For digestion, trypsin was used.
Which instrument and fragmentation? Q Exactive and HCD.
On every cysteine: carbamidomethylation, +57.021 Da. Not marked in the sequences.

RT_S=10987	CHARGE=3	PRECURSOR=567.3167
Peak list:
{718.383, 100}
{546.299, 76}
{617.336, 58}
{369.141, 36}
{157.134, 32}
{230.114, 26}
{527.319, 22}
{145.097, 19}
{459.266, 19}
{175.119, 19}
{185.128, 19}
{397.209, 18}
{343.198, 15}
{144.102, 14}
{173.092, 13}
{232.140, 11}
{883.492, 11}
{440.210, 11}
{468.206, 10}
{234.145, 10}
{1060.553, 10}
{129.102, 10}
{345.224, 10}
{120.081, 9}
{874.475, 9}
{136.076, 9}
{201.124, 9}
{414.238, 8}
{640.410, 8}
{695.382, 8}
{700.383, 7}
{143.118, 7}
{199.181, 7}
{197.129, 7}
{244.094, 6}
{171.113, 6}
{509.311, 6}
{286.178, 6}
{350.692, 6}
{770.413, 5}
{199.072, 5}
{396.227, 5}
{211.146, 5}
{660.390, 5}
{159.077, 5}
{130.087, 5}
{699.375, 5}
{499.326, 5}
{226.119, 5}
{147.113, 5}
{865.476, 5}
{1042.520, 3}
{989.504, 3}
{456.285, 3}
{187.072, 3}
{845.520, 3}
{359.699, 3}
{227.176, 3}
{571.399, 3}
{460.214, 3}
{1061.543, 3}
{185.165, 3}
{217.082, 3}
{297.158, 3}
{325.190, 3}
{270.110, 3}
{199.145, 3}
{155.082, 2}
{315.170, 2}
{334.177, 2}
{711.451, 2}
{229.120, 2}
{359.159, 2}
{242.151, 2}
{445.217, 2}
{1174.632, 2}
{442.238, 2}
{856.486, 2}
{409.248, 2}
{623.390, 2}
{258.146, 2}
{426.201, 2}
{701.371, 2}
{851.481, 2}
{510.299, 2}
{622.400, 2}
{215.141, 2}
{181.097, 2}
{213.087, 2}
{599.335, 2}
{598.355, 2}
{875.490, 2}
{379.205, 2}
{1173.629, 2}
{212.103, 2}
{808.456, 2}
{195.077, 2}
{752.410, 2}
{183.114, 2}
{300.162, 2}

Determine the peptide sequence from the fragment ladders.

The precursor's neutral mass is 1698.928 Da, given m/z 567.3167 and charge 3+.

From the C-terminus, the y series, with water plus one proton (19.018) as its origin:
y1 175.119: +156.101 = R
y2 232.140: +57.021 = G
y3 345.224: +113.084 = L/I
y4 459.266: +114.042 = N
y5 546.299: +87.033 = S
y6 617.336: +71.037 = A
y7 718.383: +101.047 = T
y(n) 874.475: +156.092 = possibly R, or G + V
y(n) 989.504: +115.029 = D
y(n) 1060.553: +71.049 = A
y(n) 1173.629: +113.076 = L/I
Subtracting the last y ion from MH+: 526.31 = an open gap

b-ion series, N-terminus onward, starting at 1.007 (a proton):
b2 185.128: +184.121 = possibly A + L/I
b3 286.178: +101.050 = T
b4 414.238: +128.060 = Q
b5 527.319: +113.081 = L/I
b6 640.410: +113.091 = L/I
b7 711.451: +71.041 = A
b9 883.492: +172.041 = possibly D + G

b 883.492 plus y 874.475 differs from the neutral mass plus two protons by 57.02 = G
b 883.492 plus y 718.383 differs from the neutral mass plus two protons by 99.07 = V

The steps fix <184.121>TQLLADGVTASNLGR, where a mass stands for residues that they leave open. L stands for leucine or isoleucine, which have the same mass.

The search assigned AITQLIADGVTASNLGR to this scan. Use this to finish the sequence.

The gap of 184.121 is AI, calculated 184.121.
Peptide mass: 1698.926 Da (calculated).

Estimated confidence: very strong
Fragment ions: 143.118 internal LG-CO | 145.097 internal TA-CO | 155.082 internal TA-H2O | 157.134 a2 | 159.077 internal AS | 171.113 internal LG | 173.092 internal TA | 175.119 y1 | 183.114 internal VT-H2O | 185.128 b2 | 187.072 internal AD | 197.129 internal IT-H2O | 199.181 internal LI-CO | 201.124 internal VT | 212.103 internal TQ-H2O | 215.141 internal IT | 227.176 internal LI | 230.114 internal TQ | 232.140 y2 | 242.151 internal QL | 244.094 internal ADG | 258.146 internal GVT | 286.178 b3 | 300.162 y6-H2O^2 | 343.198 internal ITQ | 345.224 y3 | 350.692 y7-H2O^2 | 359.699 y7^2 | 396.227 b4-H2O | 397.209 b4-NH3 | 414.238 b4 | 442.238 y4-NH3 | 456.285 internal ITQL | 459.266 y4 | 499.326 a5 | 509.311 b5-H2O | 510.299 b5-NH3 | 527.319 b5 | 546.299 y5 | 599.335 y6-H2O | 617.336 y6 | 622.400 b6-H2O | 640.410 b6 | 699.375 y14-NH3^2 | 700.383 y7-H2O | 711.451 b7 | 718.383 y7 | 808.456 b8-H2O | 865.476 b9-H2O | 874.475 y9 | 883.492 b9 | 989.504 y10 | 1042.520 y11-H2O | 1060.553 y11 | 1173.629 y12 | 1174.632 y12 M+1